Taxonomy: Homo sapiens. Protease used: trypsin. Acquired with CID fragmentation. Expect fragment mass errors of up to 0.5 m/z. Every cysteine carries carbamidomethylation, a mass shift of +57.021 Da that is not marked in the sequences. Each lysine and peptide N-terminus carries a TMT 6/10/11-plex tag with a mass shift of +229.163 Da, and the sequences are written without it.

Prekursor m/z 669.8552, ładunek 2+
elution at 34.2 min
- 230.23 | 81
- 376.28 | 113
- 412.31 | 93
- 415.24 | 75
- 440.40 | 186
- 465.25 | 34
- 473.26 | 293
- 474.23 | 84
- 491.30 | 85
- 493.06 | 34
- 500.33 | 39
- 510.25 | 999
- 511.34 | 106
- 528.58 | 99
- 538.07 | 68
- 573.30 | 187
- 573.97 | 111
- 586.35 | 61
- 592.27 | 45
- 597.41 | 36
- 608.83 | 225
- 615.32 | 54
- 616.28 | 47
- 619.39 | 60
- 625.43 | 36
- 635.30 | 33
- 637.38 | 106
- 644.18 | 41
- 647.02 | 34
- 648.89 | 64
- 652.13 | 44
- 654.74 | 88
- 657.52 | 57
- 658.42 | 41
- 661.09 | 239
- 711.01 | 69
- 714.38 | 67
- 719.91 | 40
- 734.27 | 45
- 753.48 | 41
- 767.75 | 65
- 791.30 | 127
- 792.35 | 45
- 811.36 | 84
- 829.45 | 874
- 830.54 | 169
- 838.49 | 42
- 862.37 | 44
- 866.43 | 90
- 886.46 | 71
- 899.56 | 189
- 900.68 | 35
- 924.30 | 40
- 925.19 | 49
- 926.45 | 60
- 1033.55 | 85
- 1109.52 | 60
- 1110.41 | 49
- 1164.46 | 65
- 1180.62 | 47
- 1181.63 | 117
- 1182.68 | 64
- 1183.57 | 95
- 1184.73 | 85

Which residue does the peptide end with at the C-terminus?
R (arginine).

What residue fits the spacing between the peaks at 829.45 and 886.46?
Observed difference: 57.01. Matching residue: glycine (G). Residue mass: 57.02.

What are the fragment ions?
b2 at 415.24, a3 at 500.33, y4 at 510.25, b4-H2O at 597.41, b4 at 615.32, prec-H2O++ at 661.09, b5 at 714.38, y7 at 811.36, b6 at 829.45, b6 isotope at 830.54, b7 at 886.46, b8 at 1033.55, b9 at 1164.46

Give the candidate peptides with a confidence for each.
GQISVDGFMR (secure)